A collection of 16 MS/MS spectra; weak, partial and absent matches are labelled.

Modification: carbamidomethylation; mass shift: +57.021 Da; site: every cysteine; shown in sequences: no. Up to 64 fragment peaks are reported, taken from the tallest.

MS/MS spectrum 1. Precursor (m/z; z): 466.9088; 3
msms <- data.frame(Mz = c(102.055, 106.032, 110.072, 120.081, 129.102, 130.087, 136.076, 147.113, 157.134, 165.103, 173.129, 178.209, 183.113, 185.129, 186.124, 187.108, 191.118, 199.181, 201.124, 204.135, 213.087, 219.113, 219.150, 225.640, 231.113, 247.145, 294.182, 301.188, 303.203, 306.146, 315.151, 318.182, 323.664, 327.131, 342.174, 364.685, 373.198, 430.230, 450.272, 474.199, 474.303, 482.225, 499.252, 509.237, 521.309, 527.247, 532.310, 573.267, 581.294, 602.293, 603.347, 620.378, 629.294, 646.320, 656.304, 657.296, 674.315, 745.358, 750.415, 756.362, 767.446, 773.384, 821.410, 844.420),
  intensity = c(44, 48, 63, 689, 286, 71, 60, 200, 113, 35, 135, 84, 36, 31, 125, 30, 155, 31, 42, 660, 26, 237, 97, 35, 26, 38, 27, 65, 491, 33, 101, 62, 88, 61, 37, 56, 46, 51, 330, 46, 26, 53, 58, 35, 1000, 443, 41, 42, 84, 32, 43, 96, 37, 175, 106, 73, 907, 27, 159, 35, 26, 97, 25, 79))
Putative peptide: unknown
Precursor neutral mass: 1397.705 Da

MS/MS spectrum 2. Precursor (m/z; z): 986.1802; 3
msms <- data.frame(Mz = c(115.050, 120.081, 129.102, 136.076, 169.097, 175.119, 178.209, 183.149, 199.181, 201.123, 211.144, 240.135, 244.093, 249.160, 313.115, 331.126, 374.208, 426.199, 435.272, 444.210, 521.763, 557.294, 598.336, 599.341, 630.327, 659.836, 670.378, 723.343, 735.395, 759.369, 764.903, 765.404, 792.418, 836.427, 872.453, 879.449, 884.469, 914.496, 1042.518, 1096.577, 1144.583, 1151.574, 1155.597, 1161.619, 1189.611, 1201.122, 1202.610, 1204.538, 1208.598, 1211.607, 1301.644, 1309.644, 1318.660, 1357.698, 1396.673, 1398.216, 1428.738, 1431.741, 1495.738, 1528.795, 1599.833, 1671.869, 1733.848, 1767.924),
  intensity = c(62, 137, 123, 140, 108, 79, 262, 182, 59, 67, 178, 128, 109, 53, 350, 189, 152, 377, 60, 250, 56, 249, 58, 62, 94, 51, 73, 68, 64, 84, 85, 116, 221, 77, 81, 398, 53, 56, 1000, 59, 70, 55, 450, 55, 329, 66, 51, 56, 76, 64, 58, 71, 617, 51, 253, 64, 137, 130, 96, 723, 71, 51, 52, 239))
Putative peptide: [+42.0106]-AESIIIEKDFPAAPIYIYSGHYLFR as its M+1 isotope 0.99
Matched intensity: 57%
Precursor neutral mass: 2955.519 Da (M+1 peak)
Peak assignments: 120.081 [immonium F]; 136.076 [immonium Y]; 169.097 [internal-PA]; 175.119 [y1]; 183.149 [internal-PI-CO]; 201.123 [internal-SI]; 211.144 [internal-PI]; 240.135 [internal-PAA]; 374.208 [internal-PIY]; 435.272 [y3]; 521.763 [y8(2+)]; 598.336 [y4]; 599.341 [y4 isotope]; 659.836 [y10(2+)]; 735.395 [y5]; 764.903 [y12(2+)]; 765.404 [y12(2+) isotope]; 792.418 [y6]; 879.449 [y7]; 884.469 [y15(2+)]; 1042.518 [y8]; 1155.597 [y9]; 1301.644 [y10-NH3]; 1318.660 [y10]; 1431.741 [y11]; 1528.795 [y12]; 1599.833 [y13]; 1767.924 [y15]

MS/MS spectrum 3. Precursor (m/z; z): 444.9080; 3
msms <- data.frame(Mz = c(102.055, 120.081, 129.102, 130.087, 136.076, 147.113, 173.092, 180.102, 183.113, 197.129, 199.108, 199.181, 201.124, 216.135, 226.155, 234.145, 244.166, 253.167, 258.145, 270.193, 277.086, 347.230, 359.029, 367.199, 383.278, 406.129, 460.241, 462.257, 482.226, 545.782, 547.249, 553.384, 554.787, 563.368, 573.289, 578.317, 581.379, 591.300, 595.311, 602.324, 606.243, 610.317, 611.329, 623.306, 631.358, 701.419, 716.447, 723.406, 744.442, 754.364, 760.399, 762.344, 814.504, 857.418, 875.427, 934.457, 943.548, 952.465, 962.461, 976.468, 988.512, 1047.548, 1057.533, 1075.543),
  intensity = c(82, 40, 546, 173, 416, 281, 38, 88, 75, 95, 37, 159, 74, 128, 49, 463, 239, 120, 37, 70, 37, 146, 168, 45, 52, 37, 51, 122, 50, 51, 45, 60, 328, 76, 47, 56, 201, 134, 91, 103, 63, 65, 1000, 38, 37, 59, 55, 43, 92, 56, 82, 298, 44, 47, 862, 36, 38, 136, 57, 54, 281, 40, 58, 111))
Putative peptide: not identified
Precursor neutral mass: 1331.702 Da

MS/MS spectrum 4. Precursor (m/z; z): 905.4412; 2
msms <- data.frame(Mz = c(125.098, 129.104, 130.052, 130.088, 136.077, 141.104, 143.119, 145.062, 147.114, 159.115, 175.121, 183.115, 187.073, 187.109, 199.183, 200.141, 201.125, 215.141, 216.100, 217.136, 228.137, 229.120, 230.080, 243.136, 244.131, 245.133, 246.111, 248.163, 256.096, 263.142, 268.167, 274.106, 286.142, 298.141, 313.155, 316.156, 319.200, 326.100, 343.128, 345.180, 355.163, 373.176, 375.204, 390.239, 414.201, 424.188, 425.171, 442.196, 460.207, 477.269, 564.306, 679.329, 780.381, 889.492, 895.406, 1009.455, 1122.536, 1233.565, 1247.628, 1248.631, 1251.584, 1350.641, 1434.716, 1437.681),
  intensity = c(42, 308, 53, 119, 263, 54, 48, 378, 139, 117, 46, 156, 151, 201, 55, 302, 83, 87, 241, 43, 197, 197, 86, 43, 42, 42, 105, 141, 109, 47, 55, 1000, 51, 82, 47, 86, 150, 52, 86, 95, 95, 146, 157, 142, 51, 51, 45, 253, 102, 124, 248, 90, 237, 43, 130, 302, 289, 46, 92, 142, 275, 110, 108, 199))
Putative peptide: not identified
Precursor neutral mass: 1808.868 Da

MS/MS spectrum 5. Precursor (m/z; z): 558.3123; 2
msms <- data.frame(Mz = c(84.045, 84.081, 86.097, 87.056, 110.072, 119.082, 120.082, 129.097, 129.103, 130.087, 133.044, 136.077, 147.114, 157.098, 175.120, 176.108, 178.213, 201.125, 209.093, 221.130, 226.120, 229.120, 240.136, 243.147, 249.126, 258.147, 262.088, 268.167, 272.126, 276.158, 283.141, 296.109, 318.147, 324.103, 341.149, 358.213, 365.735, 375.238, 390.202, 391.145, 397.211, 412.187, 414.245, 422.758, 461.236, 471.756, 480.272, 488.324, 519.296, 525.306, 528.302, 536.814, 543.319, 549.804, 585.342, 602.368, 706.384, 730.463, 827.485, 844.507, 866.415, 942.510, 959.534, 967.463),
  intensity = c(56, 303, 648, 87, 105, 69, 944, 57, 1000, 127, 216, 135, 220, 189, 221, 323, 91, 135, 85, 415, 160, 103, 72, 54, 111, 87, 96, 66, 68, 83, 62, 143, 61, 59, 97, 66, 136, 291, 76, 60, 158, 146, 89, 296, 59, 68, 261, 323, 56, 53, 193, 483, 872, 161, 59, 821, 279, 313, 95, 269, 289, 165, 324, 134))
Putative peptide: [+42.0106]-LDNKNISIR as its M+1 isotope 0.90
Matched intensity: 36%
Precursor neutral mass: 1114.610 Da (M+1 peak)
Peak assignments: 84.081 [immonium K-NH3]; 86.097 [immonium L/I]; 87.056 [immonium N]; 175.120 [y1]; 358.213 [y3-NH3]; 365.735 [y6(2+)]; 375.238 [y3]; 414.245 [y7-NH3(2+)]; 422.758 [y7(2+)]; 471.756 [y8-NH3(2+)]; 480.272 [y8(2+)]; 488.324 [y4]; 585.342 [y5-NH3]; 602.368 [y5]; 730.463 [y6]; 827.485 [y7-NH3]; 844.507 [y7]; 942.510 [y8-NH3]; 959.534 [y8]

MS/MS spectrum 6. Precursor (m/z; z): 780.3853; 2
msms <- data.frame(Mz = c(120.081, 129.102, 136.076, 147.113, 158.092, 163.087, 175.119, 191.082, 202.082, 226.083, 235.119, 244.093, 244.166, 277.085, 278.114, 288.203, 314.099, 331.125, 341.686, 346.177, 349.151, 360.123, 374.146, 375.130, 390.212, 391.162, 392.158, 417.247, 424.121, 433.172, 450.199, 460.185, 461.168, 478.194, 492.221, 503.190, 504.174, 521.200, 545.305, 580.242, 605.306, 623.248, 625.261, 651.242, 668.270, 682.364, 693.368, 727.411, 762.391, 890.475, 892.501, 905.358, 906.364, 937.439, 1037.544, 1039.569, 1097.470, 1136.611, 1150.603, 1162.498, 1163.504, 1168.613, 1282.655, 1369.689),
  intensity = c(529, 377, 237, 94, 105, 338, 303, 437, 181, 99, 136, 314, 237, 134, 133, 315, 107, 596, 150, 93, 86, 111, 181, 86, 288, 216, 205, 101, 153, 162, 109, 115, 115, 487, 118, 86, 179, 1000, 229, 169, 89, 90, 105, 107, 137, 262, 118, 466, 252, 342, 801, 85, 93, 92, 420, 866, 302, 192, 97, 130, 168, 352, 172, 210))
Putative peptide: [+42.0106]-FSNEFIPHQELR as its M+1 isotope 0.80; alternatively [+42.0106]-FSN[+0.9840]EFIPHQELR 0.20
Precursor neutral mass: 1558.756 Da (M+1 peak)
Peak assignments (top candidate): 120.081 [immonium F]; 158.092 [y1-NH3]; 175.119 [y1]; 288.203 [y2]; 331.125 [internal-SNE]; 390.212 [y6(2+)]; 391.162 [b3]; 417.247 [y3]; 478.194 [internal-SNEF]; 492.221 [internal-PHQE]; 545.305 [y4]; 605.306 [internal-PHQEL]; 682.364 [y5]; 762.391 [y6-NH3]; 892.501 [y7]; 1039.569 [y8]; 1150.603 [y9-H2O]; 1168.613 [y9]; 1282.655 [y10]; 1369.689 [y11]

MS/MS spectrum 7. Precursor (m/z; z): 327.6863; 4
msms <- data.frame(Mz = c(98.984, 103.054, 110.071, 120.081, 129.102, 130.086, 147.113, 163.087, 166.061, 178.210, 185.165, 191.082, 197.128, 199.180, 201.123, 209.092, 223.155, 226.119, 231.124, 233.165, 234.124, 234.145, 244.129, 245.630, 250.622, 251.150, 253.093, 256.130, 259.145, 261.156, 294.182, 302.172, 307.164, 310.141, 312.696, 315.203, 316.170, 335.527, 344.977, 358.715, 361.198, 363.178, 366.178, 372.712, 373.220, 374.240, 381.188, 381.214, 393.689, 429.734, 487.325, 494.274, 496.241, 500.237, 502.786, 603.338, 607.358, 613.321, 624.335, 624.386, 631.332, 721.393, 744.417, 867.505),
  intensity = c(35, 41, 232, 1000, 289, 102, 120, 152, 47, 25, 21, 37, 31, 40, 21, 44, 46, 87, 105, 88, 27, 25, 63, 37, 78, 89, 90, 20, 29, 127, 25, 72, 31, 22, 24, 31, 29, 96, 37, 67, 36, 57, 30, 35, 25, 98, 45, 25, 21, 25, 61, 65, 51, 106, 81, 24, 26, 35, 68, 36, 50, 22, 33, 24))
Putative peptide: [+42.0106]-FIHDKHILNK as its M+1 isotope 0.90
Matched intensity: 59%
Precursor neutral mass: 1306.716 Da (M+1 peak)
Peak assignments: 110.071 [immonium H]; 120.081 [immonium F]; 129.102 [y1-H2O]; 130.086 [y1-NH3]; 147.113 [y1]; 223.155 [internal-IH-CO]; 244.129 [y2-NH3]; 251.150 [internal-IH]; 253.093 [internal-HD]; 261.156 [y2]; 312.696 [y5(2+)]; 335.527 [y8(3+)]; 366.178 [internal-IHD]; 373.220 [y9(3+)]; 374.240 [y3]; 381.188 [internal-HDK]; 487.325 [y4]; 494.274 [y8-NH3(2+)]; 502.786 [y8(2+)]; 607.358 [y5-NH3]; 624.386 [y5]; 867.505 [y7]

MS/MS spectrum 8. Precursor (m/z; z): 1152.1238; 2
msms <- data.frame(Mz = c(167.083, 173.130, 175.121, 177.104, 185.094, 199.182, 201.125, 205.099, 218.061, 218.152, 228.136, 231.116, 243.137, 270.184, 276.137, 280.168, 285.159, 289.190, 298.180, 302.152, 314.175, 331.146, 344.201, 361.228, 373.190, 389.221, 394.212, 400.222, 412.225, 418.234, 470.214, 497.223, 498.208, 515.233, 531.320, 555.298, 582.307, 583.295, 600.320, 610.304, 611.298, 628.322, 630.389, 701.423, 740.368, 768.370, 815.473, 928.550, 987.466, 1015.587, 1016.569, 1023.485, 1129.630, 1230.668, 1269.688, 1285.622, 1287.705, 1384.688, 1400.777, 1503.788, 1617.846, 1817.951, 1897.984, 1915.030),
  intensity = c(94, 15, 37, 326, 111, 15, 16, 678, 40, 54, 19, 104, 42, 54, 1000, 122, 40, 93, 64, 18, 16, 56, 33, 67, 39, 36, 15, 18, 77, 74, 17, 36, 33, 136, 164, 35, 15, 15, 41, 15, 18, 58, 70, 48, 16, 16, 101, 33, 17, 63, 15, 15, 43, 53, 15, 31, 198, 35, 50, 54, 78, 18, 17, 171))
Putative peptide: FAIPSINCIGTNSINAVLEAAK 0.99
Matched intensity: 29%
Precursor neutral mass: 2302.233 Da
Peak assignments: 201.125 [y2-NH3]; 218.152 [y2]; 280.168 [internal-IPS-H2O]; 285.159 [internal-NAV]; 289.190 [y3]; 298.180 [internal-IPS]; 314.175 [internal-LEA]; 331.146 [internal-CIG]; 400.222 [y4-H2O]; 412.225 [internal-PSIN]; 418.234 [y4]; 531.320 [y5]; 630.389 [y6]; 701.423 [y7]; 815.473 [y8]; 928.550 [y9]; 1015.587 [y10]; 1129.630 [y11]; 1230.668 [y12]; 1269.688 [y13-H2O]; 1287.705 [y13]; 1400.777 [y14]

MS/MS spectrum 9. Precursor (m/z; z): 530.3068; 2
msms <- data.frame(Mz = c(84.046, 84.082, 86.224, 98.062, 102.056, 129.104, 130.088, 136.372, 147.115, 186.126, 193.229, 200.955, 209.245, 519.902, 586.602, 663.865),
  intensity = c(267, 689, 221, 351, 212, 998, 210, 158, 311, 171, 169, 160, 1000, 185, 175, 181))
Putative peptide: unassigned
Precursor neutral mass: 1058.599 Da

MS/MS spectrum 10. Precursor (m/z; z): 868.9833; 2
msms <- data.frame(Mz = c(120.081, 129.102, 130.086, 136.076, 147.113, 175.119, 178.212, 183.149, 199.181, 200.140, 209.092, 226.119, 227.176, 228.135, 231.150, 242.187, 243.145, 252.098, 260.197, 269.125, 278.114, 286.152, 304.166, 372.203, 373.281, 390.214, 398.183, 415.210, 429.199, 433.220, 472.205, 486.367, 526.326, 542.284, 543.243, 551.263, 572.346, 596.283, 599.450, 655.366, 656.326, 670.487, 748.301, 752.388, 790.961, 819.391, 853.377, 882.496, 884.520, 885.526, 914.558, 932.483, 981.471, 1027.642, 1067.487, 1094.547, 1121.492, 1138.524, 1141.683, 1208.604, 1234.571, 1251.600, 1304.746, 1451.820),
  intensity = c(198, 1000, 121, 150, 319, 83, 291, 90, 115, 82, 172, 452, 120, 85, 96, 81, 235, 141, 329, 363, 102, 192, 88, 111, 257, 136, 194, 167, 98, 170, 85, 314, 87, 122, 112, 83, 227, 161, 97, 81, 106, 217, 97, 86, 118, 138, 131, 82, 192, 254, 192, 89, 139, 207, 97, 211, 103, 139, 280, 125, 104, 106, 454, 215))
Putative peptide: [+42.0106]-N[+0.9840]KFYNIEDAILLLK 0.90
Matched intensity: 44%
Precursor neutral mass: 1735.952 Da
Peak assignments: 120.081 [immonium F]; 129.102 [y1-H2O]; 130.086 [y1-NH3]; 136.076 [immonium Y]; 147.113 [y1]; 242.187 [y2-H2O]; 260.197 [y2]; 373.281 [y3]; 429.199 [internal-IEDA]; 472.205 [internal-NIED]; 486.367 [y4]; 599.450 [y5]; 670.487 [y6]; 914.558 [y8]; 1027.642 [y9]; 1121.492 [b9-NH3]; 1141.683 [y10]; 1234.571 [b10-NH3]; 1251.600 [b10]; 1304.746 [y11]; 1451.820 [y12]

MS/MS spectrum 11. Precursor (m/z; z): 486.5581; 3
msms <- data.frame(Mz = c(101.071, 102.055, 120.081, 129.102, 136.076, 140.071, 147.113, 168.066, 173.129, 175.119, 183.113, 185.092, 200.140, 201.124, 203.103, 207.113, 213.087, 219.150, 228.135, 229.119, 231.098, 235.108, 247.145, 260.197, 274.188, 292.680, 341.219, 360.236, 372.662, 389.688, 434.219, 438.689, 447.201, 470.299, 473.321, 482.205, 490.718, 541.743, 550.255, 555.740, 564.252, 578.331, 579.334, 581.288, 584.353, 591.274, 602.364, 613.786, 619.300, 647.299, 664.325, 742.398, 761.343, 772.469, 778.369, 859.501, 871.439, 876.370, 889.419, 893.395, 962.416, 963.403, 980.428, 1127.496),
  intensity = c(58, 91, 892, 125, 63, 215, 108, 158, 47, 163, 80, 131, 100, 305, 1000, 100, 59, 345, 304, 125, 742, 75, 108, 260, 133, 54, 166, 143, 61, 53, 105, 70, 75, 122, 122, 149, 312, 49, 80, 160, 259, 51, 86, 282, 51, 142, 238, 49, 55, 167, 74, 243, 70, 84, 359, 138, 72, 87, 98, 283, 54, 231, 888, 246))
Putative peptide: no confident match
Precursor neutral mass: 1456.652 Da

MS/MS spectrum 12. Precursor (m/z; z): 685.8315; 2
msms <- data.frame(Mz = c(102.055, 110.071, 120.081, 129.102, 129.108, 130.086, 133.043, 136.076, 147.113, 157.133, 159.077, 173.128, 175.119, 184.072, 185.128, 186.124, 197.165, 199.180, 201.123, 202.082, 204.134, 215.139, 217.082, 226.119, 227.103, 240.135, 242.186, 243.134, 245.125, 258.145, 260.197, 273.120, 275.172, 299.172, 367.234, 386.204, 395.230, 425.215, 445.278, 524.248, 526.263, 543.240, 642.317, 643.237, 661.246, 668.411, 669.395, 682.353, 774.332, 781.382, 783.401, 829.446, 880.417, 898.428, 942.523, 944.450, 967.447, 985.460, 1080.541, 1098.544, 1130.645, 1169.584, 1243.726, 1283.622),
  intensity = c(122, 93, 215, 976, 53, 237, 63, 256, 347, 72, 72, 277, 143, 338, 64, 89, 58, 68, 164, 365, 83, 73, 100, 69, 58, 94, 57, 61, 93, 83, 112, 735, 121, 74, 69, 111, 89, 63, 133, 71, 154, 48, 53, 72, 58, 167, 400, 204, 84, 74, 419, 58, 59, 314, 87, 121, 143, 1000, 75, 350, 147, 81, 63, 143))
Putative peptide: [+42.0106]-SAALSDTGVTYSR as its M+1 isotope 0.90
Matched intensity: 34%
Precursor neutral mass: 1369.648 Da (M+1 peak)
Peak assignments: 102.055 [a1]; 136.076 [immonium Y]; 175.119 [y1]; 240.135 [internal-TGV-H2O]; 245.125 [y2-NH3]; 258.145 [internal-TGV]; 425.215 [y3]; 526.263 [y4]; 682.353 [y6]; 783.401 [y7]; 880.417 [y8-H2O]; 898.428 [y8]; 967.447 [y9-H2O]; 985.460 [y9]; 1080.541 [y10-H2O]; 1098.544 [y10]; 1169.584 [y11]

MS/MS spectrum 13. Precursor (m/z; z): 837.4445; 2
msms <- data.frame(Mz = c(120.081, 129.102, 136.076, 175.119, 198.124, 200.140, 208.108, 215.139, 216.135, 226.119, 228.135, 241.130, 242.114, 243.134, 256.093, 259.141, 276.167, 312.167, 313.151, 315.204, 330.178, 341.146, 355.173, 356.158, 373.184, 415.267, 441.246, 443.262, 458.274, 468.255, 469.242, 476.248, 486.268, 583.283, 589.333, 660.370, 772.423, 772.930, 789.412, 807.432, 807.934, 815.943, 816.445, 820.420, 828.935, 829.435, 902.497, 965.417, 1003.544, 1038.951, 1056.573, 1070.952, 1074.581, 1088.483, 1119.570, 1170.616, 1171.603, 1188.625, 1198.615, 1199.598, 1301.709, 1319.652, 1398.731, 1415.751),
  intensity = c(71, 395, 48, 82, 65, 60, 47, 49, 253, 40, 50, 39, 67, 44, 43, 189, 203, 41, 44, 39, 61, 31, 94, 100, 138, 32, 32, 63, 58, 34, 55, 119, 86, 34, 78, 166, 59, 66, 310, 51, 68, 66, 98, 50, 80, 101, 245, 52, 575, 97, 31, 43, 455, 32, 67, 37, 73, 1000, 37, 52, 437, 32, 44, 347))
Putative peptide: [+42.0106]-SKN[+0.9840]INATIEAIAETR 0.80; alternatively [+42.0106]-SKNINATIEAIAETR as its M+1 isotope 0.10
Precursor neutral mass: 1672.874 Da
Peak assignments (top candidate): 175.119 [y1]; 200.140 [internal-IN-CO]; 215.139 [internal-TI]; 228.135 [internal-IN]; 243.134 [internal-IE]; 259.141 [y2-NH3]; 276.167 [y2]; 476.248 [y4]; 589.333 [y5]; 660.370 [y6]; 789.412 [y7]; 828.935 [precursor-NH3(2+)]; 829.435 [precursor-NH3(2+) isotope]; 902.497 [y8]; 1003.544 [y9]; 1056.573 [y10-H2O]; 1074.581 [y10]; 1170.616 [y11-H2O]; 1171.603 [y11-NH3]; 1188.625 [y11]; 1301.709 [y12]

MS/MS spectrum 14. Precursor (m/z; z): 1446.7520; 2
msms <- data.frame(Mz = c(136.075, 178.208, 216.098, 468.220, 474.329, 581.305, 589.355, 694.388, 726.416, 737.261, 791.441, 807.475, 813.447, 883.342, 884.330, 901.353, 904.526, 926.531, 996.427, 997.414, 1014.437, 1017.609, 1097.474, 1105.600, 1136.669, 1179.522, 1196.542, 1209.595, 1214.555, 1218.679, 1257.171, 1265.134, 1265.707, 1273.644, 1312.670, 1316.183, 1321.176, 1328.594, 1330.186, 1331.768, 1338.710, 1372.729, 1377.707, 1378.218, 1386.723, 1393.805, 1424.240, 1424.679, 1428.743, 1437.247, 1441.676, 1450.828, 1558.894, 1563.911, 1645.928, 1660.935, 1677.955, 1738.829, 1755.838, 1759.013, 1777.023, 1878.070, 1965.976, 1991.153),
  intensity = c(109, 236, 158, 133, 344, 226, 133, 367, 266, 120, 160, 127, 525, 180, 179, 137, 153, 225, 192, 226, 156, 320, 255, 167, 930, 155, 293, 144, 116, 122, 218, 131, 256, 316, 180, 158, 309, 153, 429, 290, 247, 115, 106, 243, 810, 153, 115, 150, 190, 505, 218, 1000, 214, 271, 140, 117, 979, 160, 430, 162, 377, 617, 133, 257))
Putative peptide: NTYGTGCFLTVNIGKEPIISHDKLLT as its M+1 isotope 0.99
Matched intensity: 78%
Precursor neutral mass: 2891.489 Da (M+1 peak)
Peak assignments: 136.075 [immonium Y]; 216.098 [b2]; 468.220 [internal-SHDK]; 474.329 [y4]; 589.355 [y5]; 726.416 [y6]; 737.261 [b7-NH3]; 813.447 [y7]; 883.342 [b8-H2O]; 884.330 [b8-NH3]; 901.353 [b8]; 926.531 [y8]; 996.427 [b9-H2O]; 997.414 [b9-NH3]; 1014.437 [b9]; 1097.474 [b10-H2O]; 1136.669 [y10]; 1196.542 [b11-H2O]; 1209.595 [b22(2+)]; 1214.555 [b11]; 1257.171 [y23(2+)]; 1265.134 [b23-NH3(2+)]; 1265.707 [y11]; 1273.644 [b23(2+)]; 1321.176 [b24-H2O(2+)]; 1328.594 [b12]; 1330.186 [b24(2+)]; 1338.710 [y24(2+)]; 1377.707 [b25-H2O(2+)]; 1378.218 [b25-NH3(2+)]; 1386.723 [b25(2+)]; 1393.805 [y12]; 1437.247 [precursor-H2O(2+)]; 1441.676 [b13]; 1450.828 [y13]; 1563.911 [y14]; 1660.935 [y15-NH3]; 1677.955 [y15]; 1755.838 [b16]; 1759.013 [y16-H2O]; 1777.023 [y16]; 1878.070 [y17]; 1965.976 [b18]; 1991.153 [y18]

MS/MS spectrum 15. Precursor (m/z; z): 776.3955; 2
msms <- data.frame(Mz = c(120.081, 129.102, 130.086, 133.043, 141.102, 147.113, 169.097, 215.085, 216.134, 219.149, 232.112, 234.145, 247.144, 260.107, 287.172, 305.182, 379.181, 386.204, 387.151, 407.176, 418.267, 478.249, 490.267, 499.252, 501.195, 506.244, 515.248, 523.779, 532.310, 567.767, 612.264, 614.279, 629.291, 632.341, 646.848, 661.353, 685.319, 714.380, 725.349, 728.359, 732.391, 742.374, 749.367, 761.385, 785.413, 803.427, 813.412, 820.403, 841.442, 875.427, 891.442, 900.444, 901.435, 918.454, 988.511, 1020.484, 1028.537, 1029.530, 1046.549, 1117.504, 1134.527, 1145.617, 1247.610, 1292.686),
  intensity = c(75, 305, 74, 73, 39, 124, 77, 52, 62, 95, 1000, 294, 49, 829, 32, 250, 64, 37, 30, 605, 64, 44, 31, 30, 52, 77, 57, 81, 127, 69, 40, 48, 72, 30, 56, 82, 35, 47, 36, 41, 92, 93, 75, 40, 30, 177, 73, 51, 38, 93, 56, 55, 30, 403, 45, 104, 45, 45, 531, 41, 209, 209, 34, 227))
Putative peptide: CVFVKDAAENIASK 0.99
Matched intensity: 88%
Precursor neutral mass: 1550.776 Da
Peak assignments: 120.081 [immonium F]; 129.102 [y1-H2O]; 130.086 [y1-NH3]; 133.043 [a1]; 147.113 [y1]; 216.134 [y2-H2O]; 219.149 [internal-VF-CO]; 232.112 [a2]; 234.145 [y2]; 247.144 [internal-VF]; 260.107 [b2]; 287.172 [y3-H2O]; 305.182 [y3]; 379.181 [a3]; 386.204 [internal-KDAA]; 387.151 [internal-DAAE]; 407.176 [b3]; 418.267 [y4]; 478.249 [a4]; 490.267 [internal-FVKD]; 506.244 [b4]; 523.779 [y10(2+)]; 532.310 [y5]; 567.767 [b10(2+)]; 646.848 [y12(2+)]; 661.353 [y6]; 714.380 [y7-H2O]; 732.391 [y7]; 749.367 [b6]; 785.413 [y8-H2O]; 803.427 [y8]; 820.403 [b7]; 891.442 [b8]; 900.444 [y9-H2O]; 901.435 [y9-NH3]; 918.454 [y9]; 1020.484 [b9]; 1028.537 [y10-H2O]; 1029.530 [y10-NH3]; 1046.549 [y10]; 1117.504 [b10-NH3]; 1134.527 [b10]; 1145.617 [y11]; 1247.610 [b11]; 1292.686 [y12]

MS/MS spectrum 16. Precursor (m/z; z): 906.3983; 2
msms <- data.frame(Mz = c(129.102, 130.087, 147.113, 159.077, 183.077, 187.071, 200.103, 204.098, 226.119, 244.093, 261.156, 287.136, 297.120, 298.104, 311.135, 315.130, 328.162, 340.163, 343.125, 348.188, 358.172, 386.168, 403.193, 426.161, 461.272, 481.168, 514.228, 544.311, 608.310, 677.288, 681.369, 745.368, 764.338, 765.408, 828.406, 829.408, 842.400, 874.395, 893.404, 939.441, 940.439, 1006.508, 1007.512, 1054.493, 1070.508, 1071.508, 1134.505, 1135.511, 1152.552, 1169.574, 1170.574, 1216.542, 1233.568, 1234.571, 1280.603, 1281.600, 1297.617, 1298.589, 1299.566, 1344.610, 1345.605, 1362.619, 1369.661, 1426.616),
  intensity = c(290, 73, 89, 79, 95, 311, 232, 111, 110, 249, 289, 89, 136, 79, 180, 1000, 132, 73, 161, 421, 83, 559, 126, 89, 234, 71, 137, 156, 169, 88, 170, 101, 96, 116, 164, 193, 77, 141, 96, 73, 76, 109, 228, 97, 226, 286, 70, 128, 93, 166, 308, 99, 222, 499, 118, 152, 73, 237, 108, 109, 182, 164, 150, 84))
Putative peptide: ADQAQYNQM[+15.9949]HM[+15.9949]LSNK as its M+1 isotope 0.90
Matched intensity: 59%
Precursor neutral mass: 1810.782 Da (M+1 peak)
Peak assignments: 129.102 [y1-H2O]; 130.087 [y1-NH3]; 147.113 [y1]; 159.077 [a2]; 187.071 [b2]; 261.156 [y2]; 287.136 [a3]; 297.120 [b3-H2O]; 298.104 [b3-NH3]; 315.130 [b3]; 328.162 [internal-QAQ]; 348.188 [y3]; 358.172 [a4]; 386.168 [b4]; 461.272 [y4]; 514.228 [b5]; 544.311 [y5-CH4SO]; 608.310 [y5]; 677.288 [b6]; 681.369 [y6-CH4SO]; 745.368 [y6]; 828.406 [y7-CH4SO]; 829.408 [y7-CH4SO isotope]; 874.395 [y7-H2O]; 1070.508 [y9-CH4SO]; 1071.508 [y9-CH4SO isotope]; 1134.505 [y9]; 1135.511 [y9 isotope]; 1233.568 [y10-CH4SO]; 1234.571 [y10-CH4SO isotope]

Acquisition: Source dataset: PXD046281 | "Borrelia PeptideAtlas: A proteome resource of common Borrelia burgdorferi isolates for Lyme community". Sample: Borreliella burgdorferi. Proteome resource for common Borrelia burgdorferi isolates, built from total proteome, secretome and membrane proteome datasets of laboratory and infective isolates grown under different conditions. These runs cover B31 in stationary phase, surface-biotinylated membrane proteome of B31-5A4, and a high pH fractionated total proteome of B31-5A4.